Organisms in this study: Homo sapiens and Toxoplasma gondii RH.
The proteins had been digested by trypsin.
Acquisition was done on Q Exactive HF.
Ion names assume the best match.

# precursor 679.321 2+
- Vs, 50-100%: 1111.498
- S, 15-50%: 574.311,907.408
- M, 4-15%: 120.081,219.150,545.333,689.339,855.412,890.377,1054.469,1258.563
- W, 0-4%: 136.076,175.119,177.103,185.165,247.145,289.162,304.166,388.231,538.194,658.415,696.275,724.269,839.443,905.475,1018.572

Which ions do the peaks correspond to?
175.12 y1 | 289.16 y3 | 388.23 y4 | 574.31 y5 | 689.34 y6 | 907.41 y7 | 1054.47 y8 | 1111.50 y9 | 1258.56 y10 | 247.15 b2 | 304.17 b3 | 890.38 y7-17 | 219.15 a2 | 538.19 int GFW[+31.9898]D | 120.08 imm F

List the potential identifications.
{"VFGFW[+31.9898]DWVGGR": "strong"}

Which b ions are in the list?
b2 and b3.

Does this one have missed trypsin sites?
No, none.

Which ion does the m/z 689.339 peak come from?
The ion observed at m/z 689.339 is y6. It represents the last 6 residues (DWVGGR), charge 1+.

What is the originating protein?
Glucose-6-phosphate isomerase (TGVEG_283780, V4Z938, Toxoplasma gondii), residues 365 to 375 (not unique: other genes encoding it, 1).